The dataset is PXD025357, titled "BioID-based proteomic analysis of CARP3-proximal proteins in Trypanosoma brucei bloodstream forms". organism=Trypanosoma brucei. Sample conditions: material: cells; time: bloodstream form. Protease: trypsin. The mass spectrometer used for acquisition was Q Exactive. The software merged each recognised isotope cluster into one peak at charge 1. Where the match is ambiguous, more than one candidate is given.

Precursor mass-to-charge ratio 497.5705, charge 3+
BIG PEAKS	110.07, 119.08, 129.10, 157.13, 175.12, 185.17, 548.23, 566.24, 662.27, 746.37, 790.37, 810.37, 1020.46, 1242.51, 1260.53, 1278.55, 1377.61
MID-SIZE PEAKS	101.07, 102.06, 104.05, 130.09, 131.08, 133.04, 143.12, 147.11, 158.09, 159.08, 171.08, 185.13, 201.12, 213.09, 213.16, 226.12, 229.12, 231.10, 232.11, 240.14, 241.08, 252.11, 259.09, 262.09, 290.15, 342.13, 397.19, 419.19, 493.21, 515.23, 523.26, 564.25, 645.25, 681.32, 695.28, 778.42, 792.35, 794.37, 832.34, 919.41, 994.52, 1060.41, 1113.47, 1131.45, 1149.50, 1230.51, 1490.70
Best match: LVEETEKNEEDR
Certainty: 99%
PTMs: none | Explained intensity: 52% | Bond coverage: 11 of 11 | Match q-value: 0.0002 | Measured neutral mass: 1489.690 Da
Labelled peaks:
102.06: immonium E
158.09: y1-17
175.12: y1
185.17: a2
201.12: internal VE-28
213.09: internal ET-18
213.16: b2
229.12: internal VE
231.10: internal ET
241.08: internal EE-18
259.09: internal EE
290.15: y2
419.19: y3
548.23: y4
645.25: y5-17
662.27: y5
790.37: y6
919.41: y7
1020.46: y8
1149.50: y9
1260.53: y10-18
1278.55: y10
1377.61: y11
1490.70: prec